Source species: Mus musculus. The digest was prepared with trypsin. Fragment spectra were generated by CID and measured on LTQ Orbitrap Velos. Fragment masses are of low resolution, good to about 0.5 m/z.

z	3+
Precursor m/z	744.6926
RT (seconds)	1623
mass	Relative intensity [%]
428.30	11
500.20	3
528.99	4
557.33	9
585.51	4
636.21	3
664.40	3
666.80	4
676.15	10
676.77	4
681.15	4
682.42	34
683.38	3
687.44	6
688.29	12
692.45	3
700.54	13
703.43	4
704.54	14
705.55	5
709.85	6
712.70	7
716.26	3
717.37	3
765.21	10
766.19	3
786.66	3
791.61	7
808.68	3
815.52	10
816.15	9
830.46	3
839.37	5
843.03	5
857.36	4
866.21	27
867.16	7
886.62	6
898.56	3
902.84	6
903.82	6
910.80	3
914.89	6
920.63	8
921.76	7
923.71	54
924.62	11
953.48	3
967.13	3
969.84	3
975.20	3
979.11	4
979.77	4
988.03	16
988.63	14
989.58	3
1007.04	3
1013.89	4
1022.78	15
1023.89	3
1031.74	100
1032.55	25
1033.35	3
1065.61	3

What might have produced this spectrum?
GLSEDTTEETLK(+8)ESFEGSVR(+10) [0.99]

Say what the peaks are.
428.30,y4
557.33,y5
682.42,y18-H2O+++
688.29,y18+++
700.54,y12++
704.54,y6 or b7
765.21,y13++ or b14++
791.61,y7
815.52,y14++ or b8-H2O
866.21,y15++
920.63,y8
923.71,y16++
988.03,y17++
1022.78,y18-H2O++
1031.74,y18++

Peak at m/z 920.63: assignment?
You are looking at y8 at m/z 920.63, which corresponds to the last 8 residues (ESFEGSVR), charge 1+.

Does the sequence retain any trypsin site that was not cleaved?
It has none.

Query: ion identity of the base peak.
The identity of the m/z 1031.74 peak is y18++: the last 18 residues (SEDTTEETLKESFEGSVR), charge 2+.

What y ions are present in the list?
y4, y5, y7, y8, y12, y15, y16, y17 and y18.